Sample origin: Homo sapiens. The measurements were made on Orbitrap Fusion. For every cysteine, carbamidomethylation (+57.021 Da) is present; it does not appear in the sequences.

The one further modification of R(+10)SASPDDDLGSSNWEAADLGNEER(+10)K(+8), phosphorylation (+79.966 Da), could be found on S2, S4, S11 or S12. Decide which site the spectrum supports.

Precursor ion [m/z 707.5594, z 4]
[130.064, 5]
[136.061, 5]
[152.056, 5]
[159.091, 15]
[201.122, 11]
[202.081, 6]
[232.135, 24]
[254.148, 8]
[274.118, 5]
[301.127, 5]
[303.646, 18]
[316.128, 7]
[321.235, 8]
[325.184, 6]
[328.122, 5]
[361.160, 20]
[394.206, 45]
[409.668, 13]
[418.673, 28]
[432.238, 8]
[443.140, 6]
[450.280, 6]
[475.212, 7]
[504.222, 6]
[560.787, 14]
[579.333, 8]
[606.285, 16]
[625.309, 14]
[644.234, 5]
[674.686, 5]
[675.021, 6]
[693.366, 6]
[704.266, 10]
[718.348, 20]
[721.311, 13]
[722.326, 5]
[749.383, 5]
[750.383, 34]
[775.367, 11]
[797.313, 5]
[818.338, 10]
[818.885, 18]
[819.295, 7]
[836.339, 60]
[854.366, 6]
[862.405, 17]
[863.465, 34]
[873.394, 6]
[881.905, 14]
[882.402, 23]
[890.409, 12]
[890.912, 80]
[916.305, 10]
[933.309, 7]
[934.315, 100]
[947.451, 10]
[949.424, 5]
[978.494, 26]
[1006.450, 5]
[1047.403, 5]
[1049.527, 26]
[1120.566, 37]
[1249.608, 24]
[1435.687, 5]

The position is S4, as in R(+10)SAS(ph)PDDDLGSSNWEAADLGNEER(+10)K(+8). Putting the modification on S4 matches b2 at 254.148 and b3 at 325.184; putting it on S2 does not. Supporting ion data: y15(2+) at 862.405, y16(2+) at 890.912 and b8 at 934.315. Fit: S4, not S11. When tested against y14(2+) at 818.885, y16(2+) at 890.912 and b8 at 934.315, the placement at S4 holds and the placement at S12 does not.

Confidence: confident, 98%
Peaks accounted for:
immonium W: 159.091
int SN: 202.081
b2: 254.148
int NW: 301.127
b6-H3PO4(2+): 303.646
int WE: 316.128
y2: 321.235
b3: 325.184
b7-H3PO4(2+): 361.160
b4-H3PO4: 394.206
b8-H3PO4(2+): 418.673
y7(2+): 432.238
int PDDD: 443.140
y3: 450.280
b9-H3PO4(2+): 475.212
y10(2+): 560.787
b6-H3PO4: 606.285
y11(2+): 625.309
y5: 693.366
b6: 704.266
y12(2+): 718.348
b7-H3PO4: 721.311
b7-H3PO4 iso1: 722.326
y6: 750.383
y13(2+): 775.367
y14(2+): 818.885
b7: 819.295
b8-H3PO4: 836.339
y15(2+): 862.405
y7: 863.465
y16-H2O(2+): 881.905
y16-NH3(2+): 882.402
y16(2+): 890.912
b8-H2O: 916.305
b8: 934.315
y17(2+): 947.451
b9-H3PO4: 949.424
y8: 978.494
b10-H3PO4: 1006.450
b9: 1047.403
y9: 1049.527
y10: 1120.566
y11: 1249.608
y12: 1435.687